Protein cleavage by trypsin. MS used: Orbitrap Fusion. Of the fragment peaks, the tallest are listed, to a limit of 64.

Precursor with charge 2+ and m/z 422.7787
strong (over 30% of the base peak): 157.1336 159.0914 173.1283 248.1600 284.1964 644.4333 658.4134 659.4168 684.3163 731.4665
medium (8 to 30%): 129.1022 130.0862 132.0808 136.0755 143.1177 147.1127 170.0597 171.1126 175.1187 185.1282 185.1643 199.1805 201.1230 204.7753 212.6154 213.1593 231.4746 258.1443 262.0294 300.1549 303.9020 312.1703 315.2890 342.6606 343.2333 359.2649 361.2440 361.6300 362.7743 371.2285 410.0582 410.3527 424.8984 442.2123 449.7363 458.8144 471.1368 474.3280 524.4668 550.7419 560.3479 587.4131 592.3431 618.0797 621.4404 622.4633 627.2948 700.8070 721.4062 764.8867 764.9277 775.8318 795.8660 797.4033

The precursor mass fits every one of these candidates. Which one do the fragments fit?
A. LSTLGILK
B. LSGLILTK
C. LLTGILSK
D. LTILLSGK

B; LSGLILTK. Compare the matched b and y ions: 4 for A, 10 for B, 2 for C and 2 for D.

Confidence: 0.99
Explained peaks: 147.1127 y1; 248.1600 y2; 361.2440 y3; 474.3280 y4; 587.4131 y5; 644.4333 y6; 731.4665 y7; 201.1230 b2; 258.1443 b3; 371.2285 b4; 129.1022 y1-H2O; 130.0862 y1-NH3; 343.2333 y3-H2O; 173.1283 a2; 284.1964 internal GLI